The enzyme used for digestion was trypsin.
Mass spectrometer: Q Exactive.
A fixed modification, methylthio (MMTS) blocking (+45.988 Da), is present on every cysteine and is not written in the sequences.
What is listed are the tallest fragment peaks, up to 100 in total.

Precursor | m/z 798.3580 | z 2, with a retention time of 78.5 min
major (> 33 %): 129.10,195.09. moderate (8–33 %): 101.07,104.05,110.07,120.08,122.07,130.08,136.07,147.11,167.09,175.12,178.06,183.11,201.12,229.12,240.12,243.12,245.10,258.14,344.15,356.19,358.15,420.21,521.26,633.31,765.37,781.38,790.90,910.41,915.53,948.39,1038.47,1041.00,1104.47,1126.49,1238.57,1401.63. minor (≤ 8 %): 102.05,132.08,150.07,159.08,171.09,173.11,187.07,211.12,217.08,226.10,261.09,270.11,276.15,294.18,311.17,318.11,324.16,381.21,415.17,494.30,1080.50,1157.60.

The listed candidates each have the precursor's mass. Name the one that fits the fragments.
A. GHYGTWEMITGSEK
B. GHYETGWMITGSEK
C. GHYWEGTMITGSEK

A fits best.

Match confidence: 99%
Peaks accounted for:
104.05	imm. M
110.07	imm. H
136.07	imm. Y
147.11	y1
167.09	a2
195.09	b2
258.14	y2-H2O
276.15	y2
358.15	b3
415.17	b4
420.21	y4
521.26	y5
765.37	y7
1080.50	y9
1238.57	y11
1401.63	y12